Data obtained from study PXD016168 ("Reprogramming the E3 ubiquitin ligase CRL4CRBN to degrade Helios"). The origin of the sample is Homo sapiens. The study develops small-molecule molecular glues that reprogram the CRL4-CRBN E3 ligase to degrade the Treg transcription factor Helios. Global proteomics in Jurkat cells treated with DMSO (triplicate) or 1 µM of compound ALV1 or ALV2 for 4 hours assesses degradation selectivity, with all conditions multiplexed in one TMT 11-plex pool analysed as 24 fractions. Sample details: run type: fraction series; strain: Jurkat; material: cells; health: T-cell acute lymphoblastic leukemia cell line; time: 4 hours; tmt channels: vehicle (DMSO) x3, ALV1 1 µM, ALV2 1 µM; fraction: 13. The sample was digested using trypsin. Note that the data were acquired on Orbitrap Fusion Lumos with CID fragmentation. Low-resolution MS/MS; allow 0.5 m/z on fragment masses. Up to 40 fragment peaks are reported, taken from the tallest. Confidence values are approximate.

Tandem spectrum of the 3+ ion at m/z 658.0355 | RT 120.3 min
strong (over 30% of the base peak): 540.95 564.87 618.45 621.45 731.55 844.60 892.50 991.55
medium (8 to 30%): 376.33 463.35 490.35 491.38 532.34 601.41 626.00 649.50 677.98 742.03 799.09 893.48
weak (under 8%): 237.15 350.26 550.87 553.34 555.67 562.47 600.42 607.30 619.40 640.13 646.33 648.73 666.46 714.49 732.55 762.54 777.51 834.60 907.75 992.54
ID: [TMT6plex]-PSSFEDVHLLQNK[TMT6plex]
Match probability: 99%
Next best: nothing close
Modified residues: a TMT 6/10/11-plex tag on the N-terminus and a TMT 6/10/11-plex tag on K13 | Precursor mass error: +0.8 ppm | Explained intensity: 82% | Cleavages seen: 8 of 12 | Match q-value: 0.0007 | Neutral mass: 1971.085 Da | Order taken from the database: P1-E5
Ion assignments: 376.33 (y1); 490.35 (y2); 540.95 (y7(2+)); 564.87 (b8(2+)); 600.42 (y3-H2O); 601.41 (y3-NH3); 618.45 (y3); 619.40 (y3 13C); 621.45 (b9(2+)); 677.98 (b10(2+)); 714.49 (y4-NH3); 731.55 (y4); 732.55 (y4 13C); 742.03 (b11(2+)); 777.51 (b5); 799.09 (b12(2+)); 844.60 (y5); 892.50 (b6); 893.48 (b6 13C); 991.55 (b7); 992.54 (b7 13C)